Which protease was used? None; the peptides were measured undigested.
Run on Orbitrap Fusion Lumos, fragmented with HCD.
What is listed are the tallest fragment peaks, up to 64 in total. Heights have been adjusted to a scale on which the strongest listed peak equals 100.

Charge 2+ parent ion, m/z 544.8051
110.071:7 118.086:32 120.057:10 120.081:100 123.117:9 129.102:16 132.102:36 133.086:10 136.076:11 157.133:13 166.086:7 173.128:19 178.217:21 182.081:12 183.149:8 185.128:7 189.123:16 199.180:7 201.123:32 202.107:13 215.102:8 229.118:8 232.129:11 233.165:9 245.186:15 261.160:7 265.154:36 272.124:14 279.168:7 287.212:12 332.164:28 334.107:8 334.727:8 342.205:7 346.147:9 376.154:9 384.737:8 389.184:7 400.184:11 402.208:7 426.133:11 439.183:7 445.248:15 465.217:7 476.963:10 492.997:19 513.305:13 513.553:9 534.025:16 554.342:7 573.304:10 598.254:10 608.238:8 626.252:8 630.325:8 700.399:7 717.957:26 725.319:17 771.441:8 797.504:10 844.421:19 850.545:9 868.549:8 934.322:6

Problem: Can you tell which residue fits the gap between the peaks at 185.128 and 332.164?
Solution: Measured gap 147.036 versus residue mass 147.035: a match to methionine (M) with oxidation.

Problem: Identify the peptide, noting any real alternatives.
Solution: ALM(ox)LQGVDLL
Chance of being right: 0.99

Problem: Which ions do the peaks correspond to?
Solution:
132.102	y1
245.186	y2
185.128	b2
332.164	b3
445.248	b4
573.304	b5
630.325	b6
844.421	b8
342.205	y3-H2O
157.133	a2

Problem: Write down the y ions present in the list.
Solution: y1 and y2.

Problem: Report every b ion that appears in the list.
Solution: b2, b3, b4, b5, b6 and b8.

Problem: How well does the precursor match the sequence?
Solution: From the calculated m/z, 544.8046, an error of +0.8 ppm follows.

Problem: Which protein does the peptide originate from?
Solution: 60 kDa heat shock protein, mitochondrial (HSPD1, P10809), residues 38 to 47.